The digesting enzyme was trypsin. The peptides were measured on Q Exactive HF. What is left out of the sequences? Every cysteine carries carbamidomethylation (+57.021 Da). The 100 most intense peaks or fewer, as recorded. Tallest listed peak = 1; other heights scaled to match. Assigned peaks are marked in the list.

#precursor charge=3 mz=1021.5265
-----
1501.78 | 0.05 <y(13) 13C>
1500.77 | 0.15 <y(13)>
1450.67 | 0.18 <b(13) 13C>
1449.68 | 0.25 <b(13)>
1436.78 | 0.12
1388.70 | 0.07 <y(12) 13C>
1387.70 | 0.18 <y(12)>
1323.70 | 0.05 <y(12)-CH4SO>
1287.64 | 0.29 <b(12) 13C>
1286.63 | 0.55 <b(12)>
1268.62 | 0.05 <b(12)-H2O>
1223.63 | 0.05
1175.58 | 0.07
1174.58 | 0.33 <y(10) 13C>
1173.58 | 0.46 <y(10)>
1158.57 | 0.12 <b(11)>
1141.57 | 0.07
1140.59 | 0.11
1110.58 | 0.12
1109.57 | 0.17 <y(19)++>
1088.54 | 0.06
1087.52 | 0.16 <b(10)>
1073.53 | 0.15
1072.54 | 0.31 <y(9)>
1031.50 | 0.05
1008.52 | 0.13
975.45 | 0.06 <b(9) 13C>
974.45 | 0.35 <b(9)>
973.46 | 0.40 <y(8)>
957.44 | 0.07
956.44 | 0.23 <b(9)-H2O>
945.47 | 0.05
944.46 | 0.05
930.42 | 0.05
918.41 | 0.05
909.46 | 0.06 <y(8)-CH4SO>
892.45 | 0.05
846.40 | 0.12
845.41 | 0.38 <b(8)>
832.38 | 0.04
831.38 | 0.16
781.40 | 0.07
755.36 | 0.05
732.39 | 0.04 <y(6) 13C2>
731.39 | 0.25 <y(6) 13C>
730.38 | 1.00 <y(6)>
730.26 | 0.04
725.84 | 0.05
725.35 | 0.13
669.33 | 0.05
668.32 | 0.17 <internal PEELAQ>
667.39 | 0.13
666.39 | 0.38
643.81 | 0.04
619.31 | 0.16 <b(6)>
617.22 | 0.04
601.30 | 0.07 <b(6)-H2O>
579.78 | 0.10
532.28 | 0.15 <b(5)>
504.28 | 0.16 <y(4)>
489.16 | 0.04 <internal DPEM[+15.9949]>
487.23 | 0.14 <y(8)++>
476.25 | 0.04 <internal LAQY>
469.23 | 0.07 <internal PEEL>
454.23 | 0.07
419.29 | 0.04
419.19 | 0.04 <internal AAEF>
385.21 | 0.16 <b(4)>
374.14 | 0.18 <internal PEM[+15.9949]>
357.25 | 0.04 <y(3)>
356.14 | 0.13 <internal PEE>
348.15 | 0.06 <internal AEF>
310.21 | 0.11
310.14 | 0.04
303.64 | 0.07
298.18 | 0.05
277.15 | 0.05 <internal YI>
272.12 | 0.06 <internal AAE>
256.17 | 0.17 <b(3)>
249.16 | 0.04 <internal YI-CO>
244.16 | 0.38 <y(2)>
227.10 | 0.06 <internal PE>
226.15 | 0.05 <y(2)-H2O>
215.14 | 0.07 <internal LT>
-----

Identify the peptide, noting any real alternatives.
1. LAAEFSPEELAQYILTLTVQDPEM[+15.9949]LPK (confidence 0.99)

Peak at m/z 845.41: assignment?
The annotation at m/z 845.41 is b(8), which stands for the first 8 residues (LAAEFSPE), charge 1+.